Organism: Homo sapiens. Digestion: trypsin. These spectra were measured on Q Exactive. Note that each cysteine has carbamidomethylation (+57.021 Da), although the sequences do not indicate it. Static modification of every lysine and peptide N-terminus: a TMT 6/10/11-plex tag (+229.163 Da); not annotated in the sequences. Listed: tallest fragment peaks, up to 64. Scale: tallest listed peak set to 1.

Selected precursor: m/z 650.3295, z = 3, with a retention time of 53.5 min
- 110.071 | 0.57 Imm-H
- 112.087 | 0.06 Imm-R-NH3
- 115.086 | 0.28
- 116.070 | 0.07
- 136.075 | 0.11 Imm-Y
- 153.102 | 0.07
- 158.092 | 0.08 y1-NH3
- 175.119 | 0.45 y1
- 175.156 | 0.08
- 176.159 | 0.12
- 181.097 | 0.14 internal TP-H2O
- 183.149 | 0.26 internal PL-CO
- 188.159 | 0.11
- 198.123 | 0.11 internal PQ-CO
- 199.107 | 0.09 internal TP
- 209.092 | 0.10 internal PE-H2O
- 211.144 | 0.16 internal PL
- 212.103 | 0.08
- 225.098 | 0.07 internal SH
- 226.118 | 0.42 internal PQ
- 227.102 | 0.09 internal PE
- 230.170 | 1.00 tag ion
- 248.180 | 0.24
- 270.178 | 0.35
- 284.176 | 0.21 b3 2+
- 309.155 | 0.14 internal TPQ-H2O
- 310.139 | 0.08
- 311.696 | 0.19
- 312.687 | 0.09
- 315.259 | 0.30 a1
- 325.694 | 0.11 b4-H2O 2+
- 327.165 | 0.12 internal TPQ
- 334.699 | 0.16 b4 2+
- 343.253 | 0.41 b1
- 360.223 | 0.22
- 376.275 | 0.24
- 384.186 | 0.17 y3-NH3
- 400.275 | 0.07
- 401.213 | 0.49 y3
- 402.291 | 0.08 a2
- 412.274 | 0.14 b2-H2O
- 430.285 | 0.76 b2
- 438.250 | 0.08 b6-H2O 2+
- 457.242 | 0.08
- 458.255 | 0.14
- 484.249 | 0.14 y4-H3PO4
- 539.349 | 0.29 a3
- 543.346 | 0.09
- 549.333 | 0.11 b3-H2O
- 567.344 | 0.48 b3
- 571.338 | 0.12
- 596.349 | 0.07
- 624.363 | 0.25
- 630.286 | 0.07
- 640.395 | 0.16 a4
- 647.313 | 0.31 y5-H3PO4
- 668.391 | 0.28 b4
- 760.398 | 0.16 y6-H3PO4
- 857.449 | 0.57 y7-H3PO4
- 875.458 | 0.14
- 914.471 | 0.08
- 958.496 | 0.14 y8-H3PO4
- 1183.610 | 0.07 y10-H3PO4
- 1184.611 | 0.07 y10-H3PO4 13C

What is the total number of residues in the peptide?
Residue count: 14.

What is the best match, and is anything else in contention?
1. ISHTPQTPLYT[Phospho]PER (confidence 99%)

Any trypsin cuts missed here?
Missed cleavages: none.

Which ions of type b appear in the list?
b1, b2, b3 and b4.

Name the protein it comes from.
Treslin (TICRR, Q7Z2Z1), residues 1124 to 1137.

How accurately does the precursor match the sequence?
+0.4 ppm, based on a calculated m/z of 650.3292.